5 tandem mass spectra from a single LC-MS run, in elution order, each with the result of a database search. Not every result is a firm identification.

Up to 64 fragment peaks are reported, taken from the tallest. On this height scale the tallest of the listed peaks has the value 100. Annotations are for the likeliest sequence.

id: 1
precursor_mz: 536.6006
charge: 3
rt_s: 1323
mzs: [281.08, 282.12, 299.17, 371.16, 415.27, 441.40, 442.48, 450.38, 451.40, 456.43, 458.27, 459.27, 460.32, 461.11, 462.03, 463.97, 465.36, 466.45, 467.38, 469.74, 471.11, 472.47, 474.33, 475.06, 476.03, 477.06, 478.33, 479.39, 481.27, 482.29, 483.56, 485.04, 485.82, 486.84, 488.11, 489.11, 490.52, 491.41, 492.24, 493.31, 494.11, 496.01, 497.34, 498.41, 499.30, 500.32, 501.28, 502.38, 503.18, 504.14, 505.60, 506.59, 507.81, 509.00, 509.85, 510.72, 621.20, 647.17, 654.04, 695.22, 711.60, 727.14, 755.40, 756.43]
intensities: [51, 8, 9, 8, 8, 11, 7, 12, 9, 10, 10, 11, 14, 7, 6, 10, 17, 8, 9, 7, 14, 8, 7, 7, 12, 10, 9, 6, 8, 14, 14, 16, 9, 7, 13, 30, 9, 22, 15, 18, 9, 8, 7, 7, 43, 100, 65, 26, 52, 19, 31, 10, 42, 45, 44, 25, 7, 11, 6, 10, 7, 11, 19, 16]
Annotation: none
Best candidate: no reliable match

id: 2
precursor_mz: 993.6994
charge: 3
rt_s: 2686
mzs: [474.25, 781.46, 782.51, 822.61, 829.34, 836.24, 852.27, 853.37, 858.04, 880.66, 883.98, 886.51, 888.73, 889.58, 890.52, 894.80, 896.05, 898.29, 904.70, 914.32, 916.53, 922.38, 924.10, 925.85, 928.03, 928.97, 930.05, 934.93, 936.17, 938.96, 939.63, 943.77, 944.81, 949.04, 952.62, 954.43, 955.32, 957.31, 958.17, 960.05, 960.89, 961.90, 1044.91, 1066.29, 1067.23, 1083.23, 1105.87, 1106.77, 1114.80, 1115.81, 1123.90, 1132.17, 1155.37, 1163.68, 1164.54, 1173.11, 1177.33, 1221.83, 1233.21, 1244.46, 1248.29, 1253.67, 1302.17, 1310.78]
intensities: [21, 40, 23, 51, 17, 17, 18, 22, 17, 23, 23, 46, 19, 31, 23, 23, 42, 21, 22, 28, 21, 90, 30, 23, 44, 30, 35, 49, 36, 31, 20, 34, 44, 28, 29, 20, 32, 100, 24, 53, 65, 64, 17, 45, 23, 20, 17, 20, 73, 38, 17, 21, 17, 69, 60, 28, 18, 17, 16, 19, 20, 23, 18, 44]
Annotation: none
Best candidate: unknown

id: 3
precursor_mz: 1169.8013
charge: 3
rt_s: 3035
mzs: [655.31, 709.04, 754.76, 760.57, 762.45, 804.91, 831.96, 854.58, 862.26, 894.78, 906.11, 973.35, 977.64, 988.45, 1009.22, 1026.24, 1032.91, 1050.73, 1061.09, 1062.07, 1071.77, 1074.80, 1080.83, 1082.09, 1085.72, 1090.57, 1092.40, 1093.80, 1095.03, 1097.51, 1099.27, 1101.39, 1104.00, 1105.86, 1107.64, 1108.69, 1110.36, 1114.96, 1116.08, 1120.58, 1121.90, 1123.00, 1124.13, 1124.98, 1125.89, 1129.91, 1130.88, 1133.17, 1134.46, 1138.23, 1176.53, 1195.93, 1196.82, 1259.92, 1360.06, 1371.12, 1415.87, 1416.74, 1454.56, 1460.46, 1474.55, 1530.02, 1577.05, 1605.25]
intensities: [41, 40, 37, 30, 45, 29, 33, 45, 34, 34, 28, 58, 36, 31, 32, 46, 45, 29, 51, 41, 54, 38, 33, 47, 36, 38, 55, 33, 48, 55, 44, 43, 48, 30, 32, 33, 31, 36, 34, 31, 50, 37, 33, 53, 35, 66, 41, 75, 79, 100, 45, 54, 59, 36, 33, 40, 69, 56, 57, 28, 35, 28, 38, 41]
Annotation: none
Best candidate: none found

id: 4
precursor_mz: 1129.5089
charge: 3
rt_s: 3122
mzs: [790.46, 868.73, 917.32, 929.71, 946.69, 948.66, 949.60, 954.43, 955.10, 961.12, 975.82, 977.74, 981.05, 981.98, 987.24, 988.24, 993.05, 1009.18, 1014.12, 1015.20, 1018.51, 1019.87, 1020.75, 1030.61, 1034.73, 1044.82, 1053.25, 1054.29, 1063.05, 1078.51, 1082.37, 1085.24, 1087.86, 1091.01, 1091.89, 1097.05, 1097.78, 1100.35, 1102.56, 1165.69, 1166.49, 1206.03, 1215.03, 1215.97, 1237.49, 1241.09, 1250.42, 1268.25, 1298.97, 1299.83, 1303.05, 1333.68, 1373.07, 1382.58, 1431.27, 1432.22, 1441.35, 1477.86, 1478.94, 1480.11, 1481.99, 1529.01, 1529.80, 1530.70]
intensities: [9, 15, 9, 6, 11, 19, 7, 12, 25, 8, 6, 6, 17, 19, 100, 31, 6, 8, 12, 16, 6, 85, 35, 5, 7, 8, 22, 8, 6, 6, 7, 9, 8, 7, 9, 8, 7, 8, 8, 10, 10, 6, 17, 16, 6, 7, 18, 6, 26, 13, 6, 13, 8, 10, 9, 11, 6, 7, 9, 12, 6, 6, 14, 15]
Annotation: 1215.03 -> y21++ | 1250.42 -> y22++ +A | 1298.97 -> y23++ +P | 1480.11 -> y26++ +PVS[+79.9663] | 987.24 -> y26+++ | 1019.87 -> y27+++ +P | 790.46 -> b8-H3PO4+ | 946.69 -> b17-H2O++ | 955.10 -> b18-H3PO4++ or y25+++ | 1166.49 -> b11-H2O+ or y20++ | 1382.58 -> b13+ or y24++ | 1097.05 -> parent-H3PO4+++
Best candidate: TQTPPVS[+79.9663]PAPQPTEERLPSSPVYEDAAS[+79.9663]FK (very weak); TQTPPVS[+79.9663]PAPQPTEERLPSSPVY[+79.9663]EDAASFK (very weak); TQTPPVS[+79.9663]PAPQPTEERLPSS[+79.9663]PVYEDAASFK (very weak)
Positional isomers that this scan does not fully resolve.

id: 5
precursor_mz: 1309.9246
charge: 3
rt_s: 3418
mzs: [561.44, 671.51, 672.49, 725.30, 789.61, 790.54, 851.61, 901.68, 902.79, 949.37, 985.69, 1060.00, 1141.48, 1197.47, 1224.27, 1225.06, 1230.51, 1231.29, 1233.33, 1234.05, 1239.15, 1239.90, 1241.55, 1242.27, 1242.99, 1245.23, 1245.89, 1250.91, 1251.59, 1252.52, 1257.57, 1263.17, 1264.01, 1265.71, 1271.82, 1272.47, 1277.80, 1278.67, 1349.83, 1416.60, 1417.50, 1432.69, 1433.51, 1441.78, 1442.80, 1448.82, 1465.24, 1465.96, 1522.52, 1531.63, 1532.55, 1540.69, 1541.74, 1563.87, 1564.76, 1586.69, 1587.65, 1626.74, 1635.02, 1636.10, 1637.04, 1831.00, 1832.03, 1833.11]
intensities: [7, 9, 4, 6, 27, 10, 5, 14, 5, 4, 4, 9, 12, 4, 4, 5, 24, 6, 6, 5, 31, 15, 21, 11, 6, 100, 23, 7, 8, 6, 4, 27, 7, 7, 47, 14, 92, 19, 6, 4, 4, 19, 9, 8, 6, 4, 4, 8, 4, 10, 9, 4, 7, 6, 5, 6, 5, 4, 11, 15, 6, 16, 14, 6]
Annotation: 561.44 -> y5+ | 901.68 -> y8+ +LNI | 1448.82 -> y12+ | 1563.87 -> y13+ +D | 1635.02 -> y14+ +A | 1060.00 -> y20++ | 1141.48 -> y21++ +Y | 949.37 -> b9-H3PO4+ | 1465.24 -> b28-H3PO4++ | 1241.55 -> y23++ or y34-H2O+++ | 1432.69 -> y27-NH3++ or y27-H2O++ | 1531.63 -> y28++ or y29-H3PO4++ | 902.79 -> y8+ M+1 | 1564.76 -> y13+ M+1
Best candidate: TSARDAS[+79.9663]PT[+79.9663]PSTDAEYPANGSGADRIYDLNIPAFVK (very weak); TSARDAS[+79.9663]PTPS[+79.9663]TDAEYPANGSGADRIYDLNIPAFVK (very weak); TSARDAS[+79.9663]PTPSTDAEY[+79.9663]PANGSGADRIYDLNIPAFVK (very weak); TS[+79.9663]ARDAS[+79.9663]PTPSTDAEYPANGSGADRIYDLNIPAFVK (very weak)
Positional isomers that this scan does not fully resolve.

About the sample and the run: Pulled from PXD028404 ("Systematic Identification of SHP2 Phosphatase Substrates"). The sample was sourced from Homo sapiens. Sample details: strain: HEK293 SHP2 knockout; material: cells; genotype: wild-type SHP2; treatment: EGF. The sample was digested using trypsin. Setup: LTQ Orbitrap Velos, CID. Low-resolution MS/MS; allow 0.5 m/z on fragment masses.